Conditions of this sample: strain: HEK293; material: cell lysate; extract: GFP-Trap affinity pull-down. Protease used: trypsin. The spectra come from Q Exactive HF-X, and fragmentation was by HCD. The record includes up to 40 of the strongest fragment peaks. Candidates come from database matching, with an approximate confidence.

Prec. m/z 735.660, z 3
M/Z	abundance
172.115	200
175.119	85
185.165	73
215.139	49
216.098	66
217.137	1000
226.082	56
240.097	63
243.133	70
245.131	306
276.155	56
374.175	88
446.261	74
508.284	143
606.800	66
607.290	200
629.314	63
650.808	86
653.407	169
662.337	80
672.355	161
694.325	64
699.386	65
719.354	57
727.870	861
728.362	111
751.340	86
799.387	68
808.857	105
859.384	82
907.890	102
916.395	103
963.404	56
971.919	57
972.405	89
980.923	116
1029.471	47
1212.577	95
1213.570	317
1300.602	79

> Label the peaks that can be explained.
internal LE-CO	215.139
internal NT	216.098
a2	217.137
internal LE	243.133
b2	245.131
y2	276.155
b3	374.175
y4	446.261
y11++	607.290
y12++	650.808
y6	662.337
y13++	694.325
y14++	751.340
y7	799.387
y15++	808.857
y16++	859.384
y17-NH3++	907.890
y17++	916.395
y18-H2O++	971.919
y18-NH3++	972.405
y18++	980.923
y9	1029.471
y11	1213.570
y12	1300.602

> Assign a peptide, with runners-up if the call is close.
MLENTDNSSPSTEHSQ(deam)GLEK 0.95

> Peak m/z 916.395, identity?
The ion at m/z 916.395 is y17++, corresponding to the last 17 residues (NTDNSSPSTEHSQGLEK), charge 2+.

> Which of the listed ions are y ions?
y2, y4, y6, y7, y9, y11, y12, y13, y14, y15, y16, y17 and y18.

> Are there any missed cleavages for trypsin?
No missed sites.